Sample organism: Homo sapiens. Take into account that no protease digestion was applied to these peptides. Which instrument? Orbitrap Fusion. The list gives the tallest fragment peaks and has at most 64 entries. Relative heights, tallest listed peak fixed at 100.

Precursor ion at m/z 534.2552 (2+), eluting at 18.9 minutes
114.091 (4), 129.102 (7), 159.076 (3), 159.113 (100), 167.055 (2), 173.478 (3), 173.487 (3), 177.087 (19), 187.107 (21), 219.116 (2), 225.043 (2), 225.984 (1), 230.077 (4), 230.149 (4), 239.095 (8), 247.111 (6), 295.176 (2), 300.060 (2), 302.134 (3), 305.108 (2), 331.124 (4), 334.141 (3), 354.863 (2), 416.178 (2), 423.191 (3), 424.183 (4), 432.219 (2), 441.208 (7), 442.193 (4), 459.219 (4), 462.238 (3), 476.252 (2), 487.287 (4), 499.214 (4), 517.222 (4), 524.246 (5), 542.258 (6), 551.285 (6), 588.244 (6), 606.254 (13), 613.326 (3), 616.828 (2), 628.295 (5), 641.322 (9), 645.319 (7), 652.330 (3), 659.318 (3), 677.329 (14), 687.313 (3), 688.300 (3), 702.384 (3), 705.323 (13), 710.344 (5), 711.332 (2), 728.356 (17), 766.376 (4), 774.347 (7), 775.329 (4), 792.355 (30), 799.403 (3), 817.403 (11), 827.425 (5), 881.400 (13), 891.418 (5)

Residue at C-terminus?
The residue is alanine (A).

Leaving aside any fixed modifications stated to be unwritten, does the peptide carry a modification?
Yes. On the peptide: oxidation on M7.

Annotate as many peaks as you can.
y2 +SA (177.087); y4 +M(ox)V (423.191); y5 +K (551.285); y6 +T (652.330); y7 +N (766.376); y8 +D (881.400); y8++ (441.208); b2 +SV (187.107); b3 +D (302.134); b4 +N (416.178); b5 +T (517.222); b6 +K (645.319); b7 +M(ox) (792.355); b8 +V (891.418); y2-H2O (159.076); y5-CH4SO (487.287); y8-CH4SO (817.403); b5-H2O (499.214); b6-NH3 (628.295); b7-CH4SO (728.356); b7-H2O (774.347); b7-NH3 (775.329); b8-CH4SO (827.425); a2 (159.113); M(ox)V-CO internal (219.116); DN internal (230.077); TK internal (230.149); M(ox)V internal (247.111); DNT internal (331.124); M(ox)VS internal (334.141); DNTK internal (459.219); KM(ox)VS internal (462.238); TKM(ox)V internal (476.252)

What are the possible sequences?
SVDNTKM(ox)VSA
Match probability: 0.99
Other contenders: -

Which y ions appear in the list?
y2, y4, y5, y6, y7 and y8.

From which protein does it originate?
DNA-dependent protein kinase catalytic subunit (PRKDC, P78527), residues 1586 to 1595.

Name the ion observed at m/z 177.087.
m/z 177.087 = y2; the last 2 residues (SA), charge 1+.